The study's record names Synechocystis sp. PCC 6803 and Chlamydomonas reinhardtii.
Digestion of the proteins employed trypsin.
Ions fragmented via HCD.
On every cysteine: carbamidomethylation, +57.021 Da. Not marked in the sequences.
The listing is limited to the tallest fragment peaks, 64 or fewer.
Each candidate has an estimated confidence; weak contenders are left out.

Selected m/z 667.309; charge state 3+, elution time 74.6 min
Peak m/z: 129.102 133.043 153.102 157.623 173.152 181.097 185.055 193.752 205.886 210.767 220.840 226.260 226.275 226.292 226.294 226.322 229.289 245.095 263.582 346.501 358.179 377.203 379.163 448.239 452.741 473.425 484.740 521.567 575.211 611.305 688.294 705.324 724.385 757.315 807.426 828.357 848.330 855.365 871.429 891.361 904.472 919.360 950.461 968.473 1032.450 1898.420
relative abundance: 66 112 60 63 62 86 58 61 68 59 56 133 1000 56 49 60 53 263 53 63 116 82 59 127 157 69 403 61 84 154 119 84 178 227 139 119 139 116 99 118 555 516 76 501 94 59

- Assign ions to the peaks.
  {"904.472": "y8-CH4SO+", "919.360": "b9+", "968.473": "y8+", "484.740": "y8++", "724.385": "y6+", "452.741": "y8-CH4SO++", "611.305": "y5+", "807.426": "y7-CH4SO+", "848.330": "b8+", "448.239": "y4+", "688.294": "b7+", "358.179": "b3+", "855.365": "b9-CH4SO+", "133.043": "imm(C(cam))", "871.429": "y7+", "1032.450": "b10+", "705.324": "y12-H2O++", "575.211": "int. PM[Oxidation]GGTD", "377.203": "y3+", "950.461": "y8-H2O+", "129.102": "y1-H2O+"}

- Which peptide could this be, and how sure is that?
  IPM[Oxidation]GGTDCALPM[Oxidation]IYATEK
Match probability: 99%
Next best: -

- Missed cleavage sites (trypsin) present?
  The peptide contains none.

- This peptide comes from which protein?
  TROVE domain-containing protein (CHLRE_17g726850v5, A0A2K3CQP7, Chlamydomonas reinhardtii), residues 706 to 723.

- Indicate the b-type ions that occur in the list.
  b3, b7, b8, b9 and b10.

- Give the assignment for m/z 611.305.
  m/z 611.305 is identified as y5+, representing the last 5 residues (YATEK), charge 1+.